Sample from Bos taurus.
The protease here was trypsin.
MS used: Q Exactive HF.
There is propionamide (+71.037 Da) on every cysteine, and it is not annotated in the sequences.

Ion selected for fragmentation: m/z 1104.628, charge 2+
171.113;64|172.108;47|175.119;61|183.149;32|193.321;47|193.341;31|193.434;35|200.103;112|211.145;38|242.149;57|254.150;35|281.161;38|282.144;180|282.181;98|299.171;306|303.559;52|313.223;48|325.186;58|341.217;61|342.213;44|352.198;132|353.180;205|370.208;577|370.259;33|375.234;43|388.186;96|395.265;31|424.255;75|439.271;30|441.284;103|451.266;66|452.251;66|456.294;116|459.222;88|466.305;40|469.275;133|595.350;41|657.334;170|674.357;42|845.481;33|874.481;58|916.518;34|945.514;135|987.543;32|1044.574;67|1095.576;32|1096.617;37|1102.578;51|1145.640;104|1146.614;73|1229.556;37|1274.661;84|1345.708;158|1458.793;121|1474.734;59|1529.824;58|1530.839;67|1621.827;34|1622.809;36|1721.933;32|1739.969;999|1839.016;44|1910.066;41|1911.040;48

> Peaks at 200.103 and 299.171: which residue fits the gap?
They sit 99.068 apart, and that matches valine (V) (residue mass 99.068).

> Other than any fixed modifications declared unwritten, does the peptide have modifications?
Yes, it carries dioxidation on W17.

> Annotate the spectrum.
175.119 -> y1 +R, 456.294 -> y4 +PAL, 674.357 -> y5 +W[Dioxidation], 874.481 -> y7 +SL, 945.514 -> y8 +A, 1044.574 -> y9 +V, 1145.640 -> y10 +T, 1274.661 -> y11 +E, 1345.708 -> y12 +A, 1458.793 -> y13 +L, 1529.824 -> y14 +A, 1739.969 -> y16 +PL, 1839.016 -> y17 +V, 1910.066 -> y18 +A, 200.103 -> b2 +QA, 299.171 -> b3 +V, 370.208 -> b4 +A, 469.275 -> b5 +V, 342.213 -> y3-NH3, 439.271 -> y4-NH3, 657.334 -> y5-NH3, 1721.933 -> y16-H2O, 281.161 -> b3-H2O, 282.144 -> b3-NH3, 352.198 -> b4-H2O, 353.180 -> b4-NH3, 451.266 -> b5-H2O, 452.251 -> b5-NH3, 172.108 -> a2, 441.284 -> a5, 171.113 -> internal AV, 183.149 -> internal PL-CO, 211.145 -> internal PL, 242.149 -> internal AVA, 282.181 -> internal PLA, 341.217 -> internal AVAV, 395.265 -> internal PLAL, 466.305 -> internal PLALA, 1530.839 -> y14 isotope

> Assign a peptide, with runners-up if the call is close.
* QAVAVPLALAETVASLW[Dioxidation]PALR, probability 90%